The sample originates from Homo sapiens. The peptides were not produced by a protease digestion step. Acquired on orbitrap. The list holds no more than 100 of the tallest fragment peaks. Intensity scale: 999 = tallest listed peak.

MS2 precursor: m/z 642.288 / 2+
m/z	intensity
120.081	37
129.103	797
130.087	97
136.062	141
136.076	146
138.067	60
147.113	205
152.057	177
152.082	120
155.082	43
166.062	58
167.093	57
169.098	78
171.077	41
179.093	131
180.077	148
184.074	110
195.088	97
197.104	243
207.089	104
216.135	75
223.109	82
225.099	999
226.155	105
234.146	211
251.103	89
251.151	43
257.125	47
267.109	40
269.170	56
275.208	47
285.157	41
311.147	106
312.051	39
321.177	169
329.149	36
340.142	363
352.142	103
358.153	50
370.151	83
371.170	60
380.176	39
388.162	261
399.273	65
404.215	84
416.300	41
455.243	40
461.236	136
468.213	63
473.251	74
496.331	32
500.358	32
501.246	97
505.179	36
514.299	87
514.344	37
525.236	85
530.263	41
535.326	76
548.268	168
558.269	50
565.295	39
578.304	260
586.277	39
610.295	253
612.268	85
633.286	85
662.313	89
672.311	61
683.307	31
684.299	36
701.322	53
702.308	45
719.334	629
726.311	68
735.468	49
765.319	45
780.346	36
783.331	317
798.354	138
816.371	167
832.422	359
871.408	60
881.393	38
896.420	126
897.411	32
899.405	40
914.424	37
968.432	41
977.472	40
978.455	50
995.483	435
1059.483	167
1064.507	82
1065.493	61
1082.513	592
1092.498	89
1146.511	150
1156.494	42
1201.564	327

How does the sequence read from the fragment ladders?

The precursor m/z of 642.288 at charge 2+ translates to a neutral mass of 1282.561 Da.

y ladder, starting at 19.018 for water plus a proton, read from the C-terminus:
y1 147.113: +128.095 = K
y2 234.146: +87.033 = S
y3 321.177: +87.031 = S
y4 468.213: +147.036 = M(+15.99)
y5 525.236: +57.023 = G
y6 612.268: +87.032 = S
y7 726.311: +114.043 = N
y8 783.331: +57.020 = G
y9 896.420: +113.089 = L/I
y10 1059.483: +163.063 = Y
y11 1146.511: +87.028 = S
From the last y ion to the intact peptide (MH+): 137.06 = H

The b series goes from the N-terminus, and its starting value is a proton (1.007):
b2 225.099: +224.092 = a gap consistent with H + S
b3 388.162: +163.063 = Y
b4 501.246: +113.084 = L/I
b5 558.269: +57.023 = G
b6 672.311: +114.042 = N
b8 816.371: +144.060 = a gap consistent with G + S

The spectrum is assigned to HSYIGNSGM(ox)SSK, calculated mass 1282.561 Da. Caveat: nothing in these steps tells L from I.

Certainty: 99%
Assignments: 129.103 y1-H2O+ | 130.087 y1-NH3+ | 136.076 imm. Y | 147.113 y1+ | 197.104 a2+ | 207.089 b2-H2O+ | 216.135 y2-H2O+ | 225.099 b2+ | 234.146 y2+ | 285.157 internal-IGN | 321.177 y3+ | 370.151 b3-H2O+ | 371.170 b7-H2O++ | 380.176 b7++ | 388.162 b3+ | 404.215 y4-CH4SO+ | 461.236 y5-CH4SO+ | 468.213 y4+ | 473.251 a4+ | 501.246 b4+ | 525.236 y5+ | 548.268 y6-CH4SO+ | 558.269 b5+ | 610.295 precursor-CH4SO++ | 612.268 y6+ | 633.286 precursor-H2O++ | 662.313 y7-CH4SO+ | 672.311 b6+ | 719.334 y8-CH4SO+ | 726.311 y7+ | 765.319 y8-H2O+ | 783.331 y8+ | 798.354 b8-H2O+ | 816.371 b8+ | 832.422 y9-CH4SO+ | 896.420 y9+ | 899.405 b9-CH4SO+ | 995.483 y10-CH4SO+ | 1059.483 y10+ | 1082.513 y11-CH4SO+ | 1146.511 y11+